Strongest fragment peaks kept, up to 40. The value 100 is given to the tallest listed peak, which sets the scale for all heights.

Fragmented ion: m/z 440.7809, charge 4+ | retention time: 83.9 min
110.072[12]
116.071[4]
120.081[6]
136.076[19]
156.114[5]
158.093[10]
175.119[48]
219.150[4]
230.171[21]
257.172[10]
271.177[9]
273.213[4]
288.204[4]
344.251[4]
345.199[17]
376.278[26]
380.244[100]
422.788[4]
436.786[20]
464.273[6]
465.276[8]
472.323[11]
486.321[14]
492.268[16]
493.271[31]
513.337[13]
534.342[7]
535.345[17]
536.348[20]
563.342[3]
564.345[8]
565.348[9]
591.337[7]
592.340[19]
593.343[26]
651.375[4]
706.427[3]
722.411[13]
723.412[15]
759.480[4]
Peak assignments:
376.278,y1 +K[TMT6plex]
513.337,y2 +H
257.172,y2 2+
759.480,b3 +[TMT6plex]-K[TMT6plex]GD
380.244,b3 2+
436.786,b4 2+ +I
486.321,b5 2+ +V
110.072,immonium H
136.076,immonium Y
230.171,whole tag
Proposed peptides:
  [TMT6plex]-K[TMT6plex]GDIVYIHK[TMT6plex]	0.99
Modified residues: a TMT 6/10/11-plex tag on the N-terminus, a TMT 6/10/11-plex tag on K1 and a TMT 6/10/11-plex tag on K9; Calculated mass: 1759.0965 Da; Error: -1.1 ppm; Explained intensity: 41%; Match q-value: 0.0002; Precursor neutral mass: 1759.094 Da

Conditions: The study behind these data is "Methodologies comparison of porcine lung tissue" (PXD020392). organism=Sus scrofa domesticus. Sample conditions: material: lung tissue; tmt mix: control and hydrogen sulfide inhalation lung samples; fraction: fraction 4. Proteins were cut into peptides with trypsin. The instrument was Orbitrap Fusion Lumos, and the fragmentation method was HCD.